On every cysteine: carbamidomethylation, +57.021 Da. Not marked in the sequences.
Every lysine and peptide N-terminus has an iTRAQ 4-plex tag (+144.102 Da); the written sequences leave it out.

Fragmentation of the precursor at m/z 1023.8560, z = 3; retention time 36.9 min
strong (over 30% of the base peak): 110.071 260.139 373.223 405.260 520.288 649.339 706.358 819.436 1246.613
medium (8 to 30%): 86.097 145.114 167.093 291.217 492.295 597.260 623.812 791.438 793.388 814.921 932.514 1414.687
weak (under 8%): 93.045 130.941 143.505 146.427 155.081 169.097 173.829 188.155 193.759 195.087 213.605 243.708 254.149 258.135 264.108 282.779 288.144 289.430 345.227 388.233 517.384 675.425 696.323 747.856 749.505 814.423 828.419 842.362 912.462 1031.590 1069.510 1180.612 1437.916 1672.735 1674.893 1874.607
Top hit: DLFEGLLVSDLDGHPAPGVAESWDNK
Estimated confidence: 99%
Also possible: none found
Chemical formula: C132[13C]6H209N33[15N]2O44; Mass error: +4.1 ppm; Bond coverage: 13 of 25
Annotation:
86.097 → immonium L/I
110.071 → immonium H
155.081 → PG internal
167.093 → GH-CO internal
169.097 → PA internal
195.087 → GH internal
254.149 → PGV internal
260.139 → b1
291.217 → y1
345.227 → a2
373.223 → b2
388.233 → y2-NH3
405.260 → y2
492.295 → a3
520.288 → b3
623.812 → y10^2
649.339 → b4
706.358 → b5
791.438 → a6
793.388 → y5
819.436 → b6
828.419 → b14^2
912.462 → b16^2
932.514 → b7
1031.590 → b8
1069.510 → y19^2
1246.613 → y10
1414.687 → y12

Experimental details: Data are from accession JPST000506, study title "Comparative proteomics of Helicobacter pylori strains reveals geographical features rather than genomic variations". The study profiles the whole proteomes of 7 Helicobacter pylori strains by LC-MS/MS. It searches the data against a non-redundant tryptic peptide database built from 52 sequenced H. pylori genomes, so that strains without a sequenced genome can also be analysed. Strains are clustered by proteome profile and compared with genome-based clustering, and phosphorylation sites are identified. The digestion used trypsin.